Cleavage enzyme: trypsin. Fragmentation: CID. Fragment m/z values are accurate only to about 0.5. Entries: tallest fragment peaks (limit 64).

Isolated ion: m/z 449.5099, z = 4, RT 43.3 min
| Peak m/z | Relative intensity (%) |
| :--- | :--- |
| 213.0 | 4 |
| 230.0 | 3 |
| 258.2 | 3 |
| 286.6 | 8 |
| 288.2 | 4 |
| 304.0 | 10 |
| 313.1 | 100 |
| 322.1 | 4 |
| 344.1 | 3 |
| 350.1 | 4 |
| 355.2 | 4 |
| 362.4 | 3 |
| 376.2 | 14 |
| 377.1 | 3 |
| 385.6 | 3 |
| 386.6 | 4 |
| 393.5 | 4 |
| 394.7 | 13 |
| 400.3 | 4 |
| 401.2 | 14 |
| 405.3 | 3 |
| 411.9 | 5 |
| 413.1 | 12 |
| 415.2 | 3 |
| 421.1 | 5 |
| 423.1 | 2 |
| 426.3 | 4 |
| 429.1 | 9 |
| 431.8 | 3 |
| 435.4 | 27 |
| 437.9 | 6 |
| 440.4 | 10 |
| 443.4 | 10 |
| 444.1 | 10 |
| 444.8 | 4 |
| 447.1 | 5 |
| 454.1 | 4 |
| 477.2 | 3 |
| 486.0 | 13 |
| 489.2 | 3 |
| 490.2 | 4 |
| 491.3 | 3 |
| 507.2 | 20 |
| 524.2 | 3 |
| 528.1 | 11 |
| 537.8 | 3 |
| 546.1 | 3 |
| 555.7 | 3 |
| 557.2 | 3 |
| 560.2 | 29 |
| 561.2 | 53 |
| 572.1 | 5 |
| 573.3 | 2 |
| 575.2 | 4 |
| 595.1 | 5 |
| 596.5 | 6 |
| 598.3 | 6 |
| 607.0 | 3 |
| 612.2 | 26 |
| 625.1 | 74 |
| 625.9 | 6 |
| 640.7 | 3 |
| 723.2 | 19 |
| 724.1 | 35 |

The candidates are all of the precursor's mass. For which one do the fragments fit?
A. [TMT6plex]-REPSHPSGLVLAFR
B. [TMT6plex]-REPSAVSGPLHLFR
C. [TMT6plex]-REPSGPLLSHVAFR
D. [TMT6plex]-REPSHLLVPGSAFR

B, peptide [TMT6plex]-REPSAVSGPLHLFR. b and y ions with a match: 8 for A, 13 for B, 9 for C and 8 for D.

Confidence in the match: 98%
Peaks accounted for: [(322.1, "y2"), (435.4, "y3 or b6++"), (507.2, "b8++"), (612.2, "b3 or b10++")]